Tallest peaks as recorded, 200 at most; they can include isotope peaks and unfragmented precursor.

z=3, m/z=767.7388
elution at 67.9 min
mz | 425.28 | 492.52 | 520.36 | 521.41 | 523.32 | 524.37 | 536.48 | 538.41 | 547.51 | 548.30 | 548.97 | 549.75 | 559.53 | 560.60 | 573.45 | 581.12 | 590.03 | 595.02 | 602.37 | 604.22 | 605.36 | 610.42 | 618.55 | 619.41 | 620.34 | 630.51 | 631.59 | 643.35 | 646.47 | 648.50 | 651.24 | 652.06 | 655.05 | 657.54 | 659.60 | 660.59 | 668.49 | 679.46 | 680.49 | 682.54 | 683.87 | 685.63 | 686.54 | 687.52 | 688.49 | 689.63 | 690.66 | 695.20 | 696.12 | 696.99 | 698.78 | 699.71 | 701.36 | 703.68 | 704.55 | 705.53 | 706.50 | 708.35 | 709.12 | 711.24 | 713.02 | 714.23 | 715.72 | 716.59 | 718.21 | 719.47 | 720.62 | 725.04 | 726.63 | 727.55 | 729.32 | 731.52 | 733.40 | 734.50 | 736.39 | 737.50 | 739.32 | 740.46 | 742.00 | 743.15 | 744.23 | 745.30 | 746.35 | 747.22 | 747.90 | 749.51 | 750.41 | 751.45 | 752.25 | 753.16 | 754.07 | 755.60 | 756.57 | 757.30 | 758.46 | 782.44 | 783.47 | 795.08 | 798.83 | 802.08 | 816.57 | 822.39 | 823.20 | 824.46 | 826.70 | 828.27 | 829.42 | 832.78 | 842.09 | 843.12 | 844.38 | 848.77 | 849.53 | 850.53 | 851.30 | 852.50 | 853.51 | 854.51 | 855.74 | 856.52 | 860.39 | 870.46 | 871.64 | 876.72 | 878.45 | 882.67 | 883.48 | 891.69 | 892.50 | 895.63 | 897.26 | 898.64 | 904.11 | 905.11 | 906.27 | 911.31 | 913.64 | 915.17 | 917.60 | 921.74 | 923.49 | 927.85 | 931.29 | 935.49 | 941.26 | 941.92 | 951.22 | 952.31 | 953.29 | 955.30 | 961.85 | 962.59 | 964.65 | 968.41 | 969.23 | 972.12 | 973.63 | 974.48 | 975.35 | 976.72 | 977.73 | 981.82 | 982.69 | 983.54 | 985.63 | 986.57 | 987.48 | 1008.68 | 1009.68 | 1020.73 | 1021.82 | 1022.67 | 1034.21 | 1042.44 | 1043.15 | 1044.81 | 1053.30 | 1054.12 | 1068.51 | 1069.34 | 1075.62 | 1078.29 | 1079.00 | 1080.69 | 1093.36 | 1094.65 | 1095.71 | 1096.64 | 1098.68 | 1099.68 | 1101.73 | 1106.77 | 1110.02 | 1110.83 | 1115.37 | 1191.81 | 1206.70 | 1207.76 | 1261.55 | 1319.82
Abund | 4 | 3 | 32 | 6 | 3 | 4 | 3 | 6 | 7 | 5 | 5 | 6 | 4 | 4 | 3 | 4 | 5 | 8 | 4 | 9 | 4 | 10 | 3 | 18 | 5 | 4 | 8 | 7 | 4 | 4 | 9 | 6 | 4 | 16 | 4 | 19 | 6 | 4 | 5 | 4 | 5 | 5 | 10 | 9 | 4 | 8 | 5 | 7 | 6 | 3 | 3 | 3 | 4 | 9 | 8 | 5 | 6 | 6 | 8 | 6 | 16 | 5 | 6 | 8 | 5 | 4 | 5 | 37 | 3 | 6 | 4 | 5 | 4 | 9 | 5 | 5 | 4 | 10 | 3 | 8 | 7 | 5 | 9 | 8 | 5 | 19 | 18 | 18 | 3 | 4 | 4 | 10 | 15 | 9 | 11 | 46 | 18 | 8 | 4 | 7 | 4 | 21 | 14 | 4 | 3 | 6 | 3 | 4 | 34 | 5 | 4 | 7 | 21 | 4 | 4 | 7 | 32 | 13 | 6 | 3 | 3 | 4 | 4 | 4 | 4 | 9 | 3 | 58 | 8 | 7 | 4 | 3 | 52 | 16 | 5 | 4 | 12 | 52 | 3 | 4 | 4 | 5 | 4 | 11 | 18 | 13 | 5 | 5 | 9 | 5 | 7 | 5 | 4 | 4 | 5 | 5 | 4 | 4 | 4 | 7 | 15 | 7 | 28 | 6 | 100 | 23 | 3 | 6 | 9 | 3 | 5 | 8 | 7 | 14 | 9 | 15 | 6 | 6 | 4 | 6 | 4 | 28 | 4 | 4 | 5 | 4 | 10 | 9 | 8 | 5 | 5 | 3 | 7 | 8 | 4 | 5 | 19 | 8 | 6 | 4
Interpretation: AYIQETGDKSILEAYVPYLK
Assignment confidence: almost certain, 99%
Alternative assignments: none in contention
Mods: none
Elemental formula: C107H165N23O33
Monoisotopic mass: 2300.1940 Da
Matched intensity: 28%
Neutral mass: 2300.195 Da
Stretches of unproven order: A1-I3, E5-D8, K9-I11, P17-L19
What each peak is: 891.69 [b16++], 782.44 [y6], 725.04 [b13++], 842.09 [b15++], 853.51 [y7], 520.36 [y4], 982.69 [y8], 1078.29 [b19++], 1206.70 [b11], 660.59 [b12++], 783.47 [y6 isotope], 751.45 [b14-H2O++], 619.41 [y5], 977.73 [y17++], 854.51 [y7 isotope], 913.64 [y16++], 1095.71 [y9], 882.67 [b16-H2O++], 746.35 [b7-NH3], 595.02 [b11-H2O++], 1207.76 [b11 isotope], 983.54 [y8 isotope], 521.41 [y4 isotope], 620.34 [y5 isotope], 878.45 [b8]

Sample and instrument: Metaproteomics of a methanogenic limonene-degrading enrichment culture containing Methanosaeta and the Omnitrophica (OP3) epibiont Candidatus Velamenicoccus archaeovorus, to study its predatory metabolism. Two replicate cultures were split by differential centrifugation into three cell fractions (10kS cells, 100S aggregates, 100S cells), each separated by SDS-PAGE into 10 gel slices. Conditions of this sample: run type: fraction series; organism: Methanosaeta and Candidatus Velamenicoccus archaeovorus (enrichment culture); material: cells; medium: methanogenic medium with limonene as carbon source; extract: 10 000 S pellet (10kS cells); fraction: gel slice 01. Digestion protease: trypsin. The fragmentation method was CID, and the measurements were made on LTQ Orbitrap Velos. Expect fragment mass errors of up to 0.5 m/z.